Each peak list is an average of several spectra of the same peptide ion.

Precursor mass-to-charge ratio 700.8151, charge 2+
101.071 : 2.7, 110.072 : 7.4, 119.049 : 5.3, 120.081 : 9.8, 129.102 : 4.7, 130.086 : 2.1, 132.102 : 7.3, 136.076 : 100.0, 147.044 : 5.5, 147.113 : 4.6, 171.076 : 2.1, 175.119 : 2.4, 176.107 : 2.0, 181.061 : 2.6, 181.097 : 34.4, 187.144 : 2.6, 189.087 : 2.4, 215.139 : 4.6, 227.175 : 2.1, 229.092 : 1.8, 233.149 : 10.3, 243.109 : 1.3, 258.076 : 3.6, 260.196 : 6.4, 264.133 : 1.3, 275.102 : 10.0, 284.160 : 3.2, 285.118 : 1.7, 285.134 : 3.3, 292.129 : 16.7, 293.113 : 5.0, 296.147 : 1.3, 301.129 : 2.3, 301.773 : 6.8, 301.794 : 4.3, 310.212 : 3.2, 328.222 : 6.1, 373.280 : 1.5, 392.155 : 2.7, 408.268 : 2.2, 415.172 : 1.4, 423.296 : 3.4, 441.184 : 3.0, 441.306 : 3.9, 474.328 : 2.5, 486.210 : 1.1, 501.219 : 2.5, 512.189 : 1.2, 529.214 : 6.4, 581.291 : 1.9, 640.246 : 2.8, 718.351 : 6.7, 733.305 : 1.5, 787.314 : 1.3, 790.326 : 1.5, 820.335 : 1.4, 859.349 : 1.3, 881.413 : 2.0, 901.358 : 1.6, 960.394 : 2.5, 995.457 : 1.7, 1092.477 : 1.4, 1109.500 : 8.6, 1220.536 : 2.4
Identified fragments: 132.10 [y1 +L] | 233.15 [y2 +T] | 581.29 [y6] | 718.35 [y7 +H] | 881.41 [y8 +Y] | 995.46 [y9 +N] | 1109.50 [y10 +N] | 292.13 [b2 +YQ] | 820.34 [b6] | 215.14 [y2-H2O] | 1092.48 [y10-NH3] | 1220.54 [y11-NH3] | 275.10 [b2-NH3] | 264.13 [a2] | 171.08 [ST-H2O internal] | 189.09 [ST internal] | 229.09 [NN internal] | 243.11 [QN internal] | 285.13 [HF internal] | 301.13 [YH internal] | 392.16 [NNY internal] | 415.17 [NYH internal] | 529.21 [NNYH internal] | 101.07 [Imm-Q] | 110.07 [Imm-H] | 120.08 [Imm-F] | 136.08 [Imm-Y]
Likeliest peptide: YQNNYHFGGSTL
Confidence: 99%
Competing matches: nothing close
Mods: none; Share of listed intensity explained: 60%; Protein match: Protein TraH (traH, P15069); Taxon: Escherichia coli; Stretches of unproven order: Y1-Q2, F7-S10

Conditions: The biological source of the sample is Escherichia coli. Acquired with HCD fragmentation.